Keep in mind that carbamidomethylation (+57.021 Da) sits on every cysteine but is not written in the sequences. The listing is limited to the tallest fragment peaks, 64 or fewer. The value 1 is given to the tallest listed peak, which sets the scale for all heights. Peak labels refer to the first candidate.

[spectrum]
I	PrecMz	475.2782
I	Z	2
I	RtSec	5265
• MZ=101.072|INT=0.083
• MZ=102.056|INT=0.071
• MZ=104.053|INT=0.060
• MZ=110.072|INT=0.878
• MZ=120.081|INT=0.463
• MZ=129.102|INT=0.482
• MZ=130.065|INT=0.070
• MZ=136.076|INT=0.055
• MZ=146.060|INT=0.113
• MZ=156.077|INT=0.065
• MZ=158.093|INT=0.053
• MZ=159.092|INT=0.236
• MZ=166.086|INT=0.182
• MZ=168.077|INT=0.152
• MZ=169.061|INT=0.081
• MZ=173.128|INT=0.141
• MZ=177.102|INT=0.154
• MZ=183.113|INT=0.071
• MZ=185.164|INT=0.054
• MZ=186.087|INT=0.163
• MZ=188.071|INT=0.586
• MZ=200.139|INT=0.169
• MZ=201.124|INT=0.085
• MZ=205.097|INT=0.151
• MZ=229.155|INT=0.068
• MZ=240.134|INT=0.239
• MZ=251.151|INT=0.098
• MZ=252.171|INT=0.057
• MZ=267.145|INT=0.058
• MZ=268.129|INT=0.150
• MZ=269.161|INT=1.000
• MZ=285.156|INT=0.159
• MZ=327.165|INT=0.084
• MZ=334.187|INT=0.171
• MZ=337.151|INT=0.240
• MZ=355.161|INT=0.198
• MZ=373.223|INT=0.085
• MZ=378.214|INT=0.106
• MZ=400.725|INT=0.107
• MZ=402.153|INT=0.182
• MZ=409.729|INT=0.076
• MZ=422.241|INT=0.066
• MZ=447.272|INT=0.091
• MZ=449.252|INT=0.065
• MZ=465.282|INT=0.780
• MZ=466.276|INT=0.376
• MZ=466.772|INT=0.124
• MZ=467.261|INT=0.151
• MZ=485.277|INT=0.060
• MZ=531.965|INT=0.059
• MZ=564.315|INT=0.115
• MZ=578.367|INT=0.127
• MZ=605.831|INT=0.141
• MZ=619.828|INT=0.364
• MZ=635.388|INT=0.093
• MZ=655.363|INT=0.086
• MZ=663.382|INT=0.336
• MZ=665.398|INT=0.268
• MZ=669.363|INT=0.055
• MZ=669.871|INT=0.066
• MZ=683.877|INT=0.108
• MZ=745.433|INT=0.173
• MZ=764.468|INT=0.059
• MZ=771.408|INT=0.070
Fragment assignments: a1 101.072, imm(H) 110.072, a2 158.093, b2-H2O 168.077, b2-NH3 169.061, SL-CO internal 173.128, SL-H2O internal 183.113, b2 186.087, SL internal 201.124, y2-H2O 251.151, b3-H2O 267.145, b3-NH3 268.129, y2 269.161, b3 285.156, PVH internal 334.187, b4-NH3 355.161, b8-H2O(2+) 400.725, b8(2+) 409.729, y4-H2O 447.272, y4 465.282, precursor-H2O(2+) 466.276, b5-H2O 467.261, b5 485.277, b6-H2O 564.315, y5 578.367, b7-H2O 663.382, y6 665.398, y7 764.468
Putative peptide: QGVSLPVHL 99%
PTMs: none; Calculated mass: 948.5393 Da; Explained intensity: 53%; Protein match: Large ribosomal subunit protein mL39 (MRPL39, Q9NYK5); Protein positions: 298-306; Residues the ladder does not order: Q1-G2, P6-V7

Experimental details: Sample from Homo sapiens. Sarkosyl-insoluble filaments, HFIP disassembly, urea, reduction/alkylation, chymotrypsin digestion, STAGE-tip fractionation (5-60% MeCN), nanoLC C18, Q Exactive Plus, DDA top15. The sample: material: prefrontal cortex, sarkosyl-insoluble filament extract; clinical group: FTLD-TDP type C; extract: sarkosyl-insoluble, chymotrypsin digest; fraction: 3. Cleavage enzyme: chymotrypsin. Tandem mass spectra were obtained on Q Exactive Plus by means of HCD fragmentation.